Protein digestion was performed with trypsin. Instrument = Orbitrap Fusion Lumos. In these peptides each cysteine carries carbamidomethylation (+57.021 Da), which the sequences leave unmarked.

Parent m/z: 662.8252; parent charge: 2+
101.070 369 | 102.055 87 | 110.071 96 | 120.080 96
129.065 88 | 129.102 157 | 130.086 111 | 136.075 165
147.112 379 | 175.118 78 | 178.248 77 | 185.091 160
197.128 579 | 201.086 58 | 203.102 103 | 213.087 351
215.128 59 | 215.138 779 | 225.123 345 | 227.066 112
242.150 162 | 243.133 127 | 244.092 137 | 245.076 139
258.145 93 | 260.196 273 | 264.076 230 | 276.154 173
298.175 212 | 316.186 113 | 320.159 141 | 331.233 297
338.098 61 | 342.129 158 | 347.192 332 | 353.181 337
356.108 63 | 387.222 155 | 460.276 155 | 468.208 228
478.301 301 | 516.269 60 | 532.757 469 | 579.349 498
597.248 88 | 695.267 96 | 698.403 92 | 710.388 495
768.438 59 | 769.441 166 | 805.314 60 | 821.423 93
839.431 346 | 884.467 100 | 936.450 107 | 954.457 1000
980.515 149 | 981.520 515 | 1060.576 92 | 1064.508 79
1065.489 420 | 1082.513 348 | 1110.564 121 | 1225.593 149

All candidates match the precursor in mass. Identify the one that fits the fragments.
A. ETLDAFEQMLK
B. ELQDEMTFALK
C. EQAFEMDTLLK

Candidate B.

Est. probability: 99%
Fragment annotation: {"imm(Q)": 101.070, "a1": 102.055, "imm(F)": 120.080, "y1-H2O": 129.102, "y1-NH3": 130.086, "y1": 147.112, "a2": 215.138, "b2-H2O": 225.123, "internal-DE-H2O": 227.066, "internal-LQ": 242.150, "b2": 243.133, "internal-QD": 244.092, "internal-DE": 245.076, "y2": 260.196, "internal-TFA": 320.159, "y3": 331.233, "b3-H2O": 353.181, "b4-H2O": 468.208, "y4": 478.301, "y9-H2O++": 532.757, "y5": 579.349, "b5-H2O": 597.248, "y6": 710.388, "y7-H2O": 821.423, "y7": 839.431, "y8-H2O": 936.450, "y8": 954.457, "y9-H2O": 1064.508, "y9-NH3": 1065.489, "y9": 1082.513}